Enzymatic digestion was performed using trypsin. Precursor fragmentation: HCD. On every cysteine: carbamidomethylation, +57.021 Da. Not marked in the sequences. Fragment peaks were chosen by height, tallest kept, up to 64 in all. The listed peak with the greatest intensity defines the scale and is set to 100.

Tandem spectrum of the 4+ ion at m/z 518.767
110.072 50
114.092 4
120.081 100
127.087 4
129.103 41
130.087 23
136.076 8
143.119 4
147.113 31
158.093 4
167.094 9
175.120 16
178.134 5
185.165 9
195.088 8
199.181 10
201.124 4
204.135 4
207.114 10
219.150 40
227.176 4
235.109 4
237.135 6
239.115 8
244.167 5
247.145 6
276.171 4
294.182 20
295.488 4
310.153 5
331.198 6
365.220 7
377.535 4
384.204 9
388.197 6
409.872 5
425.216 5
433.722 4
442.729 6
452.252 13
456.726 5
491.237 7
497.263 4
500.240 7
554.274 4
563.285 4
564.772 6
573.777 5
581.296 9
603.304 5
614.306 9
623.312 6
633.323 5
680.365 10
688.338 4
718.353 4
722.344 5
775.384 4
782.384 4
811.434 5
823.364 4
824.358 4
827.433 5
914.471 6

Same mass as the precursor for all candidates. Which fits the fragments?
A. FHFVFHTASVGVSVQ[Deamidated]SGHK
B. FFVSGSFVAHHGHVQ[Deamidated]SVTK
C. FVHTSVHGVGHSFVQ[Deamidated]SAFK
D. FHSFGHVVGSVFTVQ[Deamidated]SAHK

Answer C: FVHTSVHGVGHSFVQ[Deamidated]SAFK. Totals of matched b and y ions: 1 for A, 4 for B, 11 for C and 3 for D.

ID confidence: very strong, 99%
Labelled peaks: 110.072 is imm. H, 120.081 is imm. F, 129.103 is y1-H2O, 130.087 is y1-NH3, 147.113 is y1, 167.094 is int(HG-CO), 195.088 is int(HG), 207.114 is int(SF-CO), 219.150 is a2, 235.109 is int(SF), 237.135 is int(VH), 239.115 is int(HT), 247.145 is b2, 276.171 is y2-H2O, 294.182 is y2, 365.220 is y3, 384.204 is b3, 425.216 is int(VHTS), 452.252 is y4, 554.274 is b5-H2O, 563.285 is y5-H2O, 581.296 is y5, 614.306 is b12-H2O++, 623.312 is b12++, 680.365 is y6, 827.433 is y7, 914.471 is y8